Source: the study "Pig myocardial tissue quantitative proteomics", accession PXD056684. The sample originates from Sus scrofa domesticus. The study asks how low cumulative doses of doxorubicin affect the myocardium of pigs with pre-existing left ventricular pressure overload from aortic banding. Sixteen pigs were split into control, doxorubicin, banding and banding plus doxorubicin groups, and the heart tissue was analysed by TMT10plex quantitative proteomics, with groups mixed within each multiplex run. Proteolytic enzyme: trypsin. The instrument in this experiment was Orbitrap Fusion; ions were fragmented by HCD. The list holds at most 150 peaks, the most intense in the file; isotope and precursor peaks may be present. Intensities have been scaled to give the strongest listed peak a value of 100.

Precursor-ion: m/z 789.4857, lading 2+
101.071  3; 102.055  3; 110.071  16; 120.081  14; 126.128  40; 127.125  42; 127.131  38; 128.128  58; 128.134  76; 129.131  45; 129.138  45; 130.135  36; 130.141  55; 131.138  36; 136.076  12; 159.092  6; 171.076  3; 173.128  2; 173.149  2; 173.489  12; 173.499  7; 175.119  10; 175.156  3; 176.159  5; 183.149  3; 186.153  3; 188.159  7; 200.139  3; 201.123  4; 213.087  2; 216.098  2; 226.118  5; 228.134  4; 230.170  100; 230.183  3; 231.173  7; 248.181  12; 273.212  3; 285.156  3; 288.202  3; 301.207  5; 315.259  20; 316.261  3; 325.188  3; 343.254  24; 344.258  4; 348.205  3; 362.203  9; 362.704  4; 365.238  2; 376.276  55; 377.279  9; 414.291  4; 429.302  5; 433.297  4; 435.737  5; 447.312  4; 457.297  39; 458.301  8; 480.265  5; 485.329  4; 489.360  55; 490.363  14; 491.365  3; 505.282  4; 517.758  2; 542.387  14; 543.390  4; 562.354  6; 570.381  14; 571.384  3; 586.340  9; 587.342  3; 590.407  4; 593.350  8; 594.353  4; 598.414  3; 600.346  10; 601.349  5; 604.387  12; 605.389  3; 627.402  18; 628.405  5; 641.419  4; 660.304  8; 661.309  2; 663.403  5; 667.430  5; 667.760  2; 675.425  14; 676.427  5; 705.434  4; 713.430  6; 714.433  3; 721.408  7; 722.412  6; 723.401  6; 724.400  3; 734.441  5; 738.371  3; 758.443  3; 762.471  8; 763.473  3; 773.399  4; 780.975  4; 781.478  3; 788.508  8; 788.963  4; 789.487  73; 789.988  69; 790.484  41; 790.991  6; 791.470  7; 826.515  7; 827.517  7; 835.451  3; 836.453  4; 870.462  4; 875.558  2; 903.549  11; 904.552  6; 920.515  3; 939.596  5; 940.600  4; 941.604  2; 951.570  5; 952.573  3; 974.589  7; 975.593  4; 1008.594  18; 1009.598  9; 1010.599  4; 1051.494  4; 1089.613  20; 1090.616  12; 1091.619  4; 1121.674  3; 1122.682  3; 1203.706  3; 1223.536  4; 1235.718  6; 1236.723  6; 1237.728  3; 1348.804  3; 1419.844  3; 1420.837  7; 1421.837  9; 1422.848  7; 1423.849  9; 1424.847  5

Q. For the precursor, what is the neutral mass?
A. 1576.957 Da, which is the difference m/z − 1.00728 multiplied by 2.

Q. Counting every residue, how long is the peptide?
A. Residues: 10.

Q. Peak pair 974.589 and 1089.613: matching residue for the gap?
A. Gap: 115.024 | Match: aspartate (D) | Residue mass: 115.027

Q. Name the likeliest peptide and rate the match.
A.
1. [TMT6plex]-LNIGYLADLK[TMT6plex]	very high

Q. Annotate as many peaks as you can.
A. 376.276: y1 | 489.360: y2 | 604.387: y3 | 675.425: y4 | 951.570: y6 | 1008.594: y7 | 1121.674: y8 | 1235.718: y9 | 343.254: b1 | 457.297: b2 | 570.381: b3 | 627.402: b4 | 903.549: b6 | 974.589: b7 | 1089.613: b8 | 315.259: a1 | 429.302: a2 | 542.387: a3 | 875.558: a6 | 780.975: precursor-NH3++ | 789.487: precursor++ | 200.139: int. NI-CO | 228.134: int. NI | 285.156: int. NIG | 136.076: Y immonium | 230.170: tag ion | 126.128: reporter | 127.125: reporter | 127.131: reporter | 128.128: reporter | 128.134: reporter | 129.131: reporter | 129.138: reporter | 130.135: reporter | 130.141: reporter | 131.138: reporter | 231.173: tag ion isotope | 316.261: a1 isotope | 344.258: b1 isotope | 377.279: y1 isotope | 458.301: b2 isotope | 490.363: y2 isotope | 491.365: y2 2nd isotope | 543.390: a3 isotope | 571.384: b3 isotope | 605.389: y3 isotope | 628.405: b4 isotope | 676.427: y4 isotope | 781.478: precursor-NH3++ isotope | 789.988: precursor++ isotope | 790.484: precursor++ 2nd isotope | 790.991: precursor++ 3rd isotope | 904.552: b6 isotope | 952.573: y6 isotope | 975.593: b7 isotope | 1009.598: y7 isotope | 1010.599: y7 2nd isotope | 1090.616: b8 isotope | 1091.619: b8 2nd isotope | 1122.682: y8 isotope | 1236.723: y9 isotope | 1237.728: y9 2nd isotope

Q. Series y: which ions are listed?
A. y1, y2, y3, y4, y6, y7, y8 and y9.